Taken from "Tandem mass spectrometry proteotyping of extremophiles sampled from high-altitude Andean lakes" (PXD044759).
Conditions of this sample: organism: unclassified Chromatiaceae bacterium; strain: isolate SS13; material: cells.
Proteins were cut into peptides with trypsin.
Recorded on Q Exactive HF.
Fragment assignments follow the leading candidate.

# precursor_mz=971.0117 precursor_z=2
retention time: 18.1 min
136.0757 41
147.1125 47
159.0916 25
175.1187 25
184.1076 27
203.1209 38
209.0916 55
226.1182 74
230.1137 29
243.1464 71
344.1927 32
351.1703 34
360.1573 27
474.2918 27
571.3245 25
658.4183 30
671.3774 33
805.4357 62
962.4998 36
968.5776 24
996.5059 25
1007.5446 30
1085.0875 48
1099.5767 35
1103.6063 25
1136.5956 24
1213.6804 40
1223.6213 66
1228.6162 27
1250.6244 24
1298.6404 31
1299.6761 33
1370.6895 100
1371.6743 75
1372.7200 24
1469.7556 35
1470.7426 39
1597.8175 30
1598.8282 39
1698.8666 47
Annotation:
- 147.11: y1 +K
- 474.29: y4 +DLV
- 658.42: y6 +AL
- 1007.54: y8 +WY
- 1136.60: y9 +E
- 1223.62: y10 +S
- 1370.69: y11 +F
- 1469.76: y12 +V
- 1597.82: y13 +Q
- 1698.87: y14 +T
- 243.15: b2 +NK
- 344.19: b3 +T
- 571.32: b5 +QV
- 805.44: b7 +FS
- 226.12: b2-NH3
- 962.50: precursor-NH3²⁺
- 230.11: internal TQ
- 136.08: imm(Y)
- 159.09: imm(W)
- 1598.83: y13 iso1
Plausible peptides:
1) NKTQVFSEWYALDLVK | 0.99
Elemental formula: C91H137N21O26
Bonds covered: 10 of 15
Observed mass: 1940.009 Da